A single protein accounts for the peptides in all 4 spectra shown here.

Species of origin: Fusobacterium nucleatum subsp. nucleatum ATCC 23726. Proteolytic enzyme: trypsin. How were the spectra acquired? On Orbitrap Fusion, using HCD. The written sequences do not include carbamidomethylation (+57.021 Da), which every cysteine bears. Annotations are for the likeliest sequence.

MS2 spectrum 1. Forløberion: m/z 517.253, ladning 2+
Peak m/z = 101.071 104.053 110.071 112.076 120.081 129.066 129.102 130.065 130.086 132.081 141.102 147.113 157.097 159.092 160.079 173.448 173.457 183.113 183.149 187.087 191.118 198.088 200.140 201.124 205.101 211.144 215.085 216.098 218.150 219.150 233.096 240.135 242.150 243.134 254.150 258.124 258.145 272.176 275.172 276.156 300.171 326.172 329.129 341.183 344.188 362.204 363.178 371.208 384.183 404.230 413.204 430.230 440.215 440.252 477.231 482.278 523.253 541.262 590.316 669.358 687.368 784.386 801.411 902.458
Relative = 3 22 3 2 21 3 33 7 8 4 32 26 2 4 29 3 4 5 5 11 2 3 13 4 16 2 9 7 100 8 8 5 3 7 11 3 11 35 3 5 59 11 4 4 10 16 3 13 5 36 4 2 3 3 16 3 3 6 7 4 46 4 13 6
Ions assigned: 687.368 -> y6, 129.102 -> y1-H2O, 147.113 -> y1, 104.053 -> imm(M), 362.204 -> y3, 205.101 -> a2, 477.231 -> y4, 801.411 -> y7, 258.145 -> y2-NH3, 326.172 -> int. PLD, 344.188 -> y6++, 215.085 -> b2-H2O, 233.096 -> b2, 130.086 -> y1-NH3, 590.316 -> y5, 902.458 -> y8, 541.262 -> int. PLDSQ, 413.204 -> int. PLDS, 669.358 -> y6-H2O, 329.129 -> b3-H2O, 784.386 -> y7-NH3, 440.215 -> int. NPLD, 101.071 -> imm(Q), 275.172 -> y2
ID: MTNPLDSQK
Probability correct: 99%
Competing matches: -

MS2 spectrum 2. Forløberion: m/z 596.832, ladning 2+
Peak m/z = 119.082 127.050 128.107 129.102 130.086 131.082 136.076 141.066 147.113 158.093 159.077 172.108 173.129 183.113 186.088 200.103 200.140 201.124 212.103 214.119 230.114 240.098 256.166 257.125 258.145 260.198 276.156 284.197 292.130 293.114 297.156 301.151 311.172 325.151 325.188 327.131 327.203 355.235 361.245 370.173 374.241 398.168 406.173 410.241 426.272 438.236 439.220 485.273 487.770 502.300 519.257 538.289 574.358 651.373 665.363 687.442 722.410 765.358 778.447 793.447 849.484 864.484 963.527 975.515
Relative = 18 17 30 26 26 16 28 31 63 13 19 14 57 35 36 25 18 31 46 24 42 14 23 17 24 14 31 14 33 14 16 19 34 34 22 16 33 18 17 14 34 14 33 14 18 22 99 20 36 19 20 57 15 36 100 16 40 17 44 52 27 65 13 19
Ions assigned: 439.220 -> y3, 864.484 -> y8, 147.113 -> y1, 173.129 -> a2, 538.289 -> y4, 793.447 -> y7, 722.410 -> y6, 651.373 -> y5, 487.770 -> y9-H2O++, 183.113 -> b2-H2O, 311.172 -> b3-H2O, 327.203 -> int. AAAL, 201.124 -> b2, 276.156 -> y2, 136.076 -> imm(Y), 130.086 -> y1-NH3, 129.102 -> y1-H2O, 214.119 -> int. AAA, 258.145 -> y2-H2O, 256.166 -> int. AAL, 301.151 -> int. TQA, 975.515 -> y9-NH3, 355.235 -> int. AALV, 284.197 -> int. ALV
ID: VTQAAALVYEK
Probability correct: 99%
Competing matches: -
Probably co-isolated: GTANAIYQNIK, charge 2, m/z 596.82; its peaks: 159.077 -> b2, 230.114 -> b3, 260.198 -> y2, 374.241 -> y3, 502.300 -> y4, 665.363 -> y5, 778.447 -> y6, 849.484 -> y7, 963.527 -> y8

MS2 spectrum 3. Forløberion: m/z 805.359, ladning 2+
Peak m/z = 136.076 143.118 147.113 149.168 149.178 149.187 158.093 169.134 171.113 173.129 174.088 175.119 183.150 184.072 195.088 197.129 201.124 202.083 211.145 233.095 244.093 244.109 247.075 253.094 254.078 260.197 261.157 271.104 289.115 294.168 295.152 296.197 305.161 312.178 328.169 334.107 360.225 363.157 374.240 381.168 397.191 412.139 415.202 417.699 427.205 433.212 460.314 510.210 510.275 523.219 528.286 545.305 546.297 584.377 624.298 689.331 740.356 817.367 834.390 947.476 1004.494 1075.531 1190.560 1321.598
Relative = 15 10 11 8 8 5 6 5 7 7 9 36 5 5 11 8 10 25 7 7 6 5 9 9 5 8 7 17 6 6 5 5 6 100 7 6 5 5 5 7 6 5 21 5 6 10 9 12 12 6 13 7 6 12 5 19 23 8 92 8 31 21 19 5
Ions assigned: 312.178 -> y2, 834.390 -> y6, 175.119 -> y1, 1004.494 -> y8, 202.083 -> b2, 1075.531 -> y9, 1190.560 -> y10, 271.104 -> b3-H2O, 136.076 -> imm(Y), 143.118 -> int. GL-CO, 253.094 -> int. DH, 247.075 -> int. MD, 174.088 -> a2, 817.367 -> y6-NH3, 947.476 -> y7, 211.145 -> int. LP, 171.113 -> int. GL, 244.093 -> int. DAG, 334.107 -> int. SMD, 523.219 -> int. PYFD, 289.115 -> b3, 158.093 -> y1-NH3, 294.168 -> y2-H2O, 427.205 -> y3, 1321.598 -> y11, 295.152 -> y2-NH3, 183.150 -> int. LP-CO, 184.072 -> b2-H2O
ID: NSSMDAGLPYFDHR
Probability correct: 99%
Competing matches: -

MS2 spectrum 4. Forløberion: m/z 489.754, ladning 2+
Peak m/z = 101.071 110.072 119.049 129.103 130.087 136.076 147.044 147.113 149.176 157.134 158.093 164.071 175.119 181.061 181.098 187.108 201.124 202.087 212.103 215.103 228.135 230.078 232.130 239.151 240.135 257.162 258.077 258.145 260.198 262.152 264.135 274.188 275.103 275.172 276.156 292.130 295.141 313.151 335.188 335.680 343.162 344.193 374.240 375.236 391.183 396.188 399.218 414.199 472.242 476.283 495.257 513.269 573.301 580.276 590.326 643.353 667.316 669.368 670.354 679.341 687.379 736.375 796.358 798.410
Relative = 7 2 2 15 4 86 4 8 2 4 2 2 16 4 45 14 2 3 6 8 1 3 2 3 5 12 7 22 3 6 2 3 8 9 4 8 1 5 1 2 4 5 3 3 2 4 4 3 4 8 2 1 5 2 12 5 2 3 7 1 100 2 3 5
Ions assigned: 687.379 -> y6, 136.076 -> imm(Y), 175.119 -> y1, 257.162 -> y2-NH3, 590.326 -> y5, 275.103 -> b2-NH3, 292.130 -> b2, 476.283 -> y4, 101.071 -> imm(Q), 670.354 -> y6-NH3, 212.103 -> int. PN, 798.410 -> y7-NH3, 313.151 -> int. PNT, 344.193 -> y6++, 573.301 -> y5-NH3, 399.218 -> y7-H2O++, 375.236 -> y3, 669.368 -> y6-H2O, 274.188 -> y2, 414.199 -> int. PNTT, 335.680 -> y6-NH3++, 158.093 -> y1-NH3, 201.124 -> int. TV, 264.135 -> a2, 513.269 -> int. PNTTV, 335.188 -> y6-H2O++, 295.141 -> int. PNT-H2O
ID: YQPNTTVR
Probability correct: 99%
Competing matches: -

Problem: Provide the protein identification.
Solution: Peptidase S8/S53 domain-containing protein (HMPREF0397_0469, D5RB84).

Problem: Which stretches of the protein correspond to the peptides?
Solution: MTNPLDSQK (94-102), NSSMDAGLPYFDHR (347-360), VTQAAALVYEK (431-441), YQPNTTVR (656-663).

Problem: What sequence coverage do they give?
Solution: Sequence coverage is 6% (42 of 700 residues).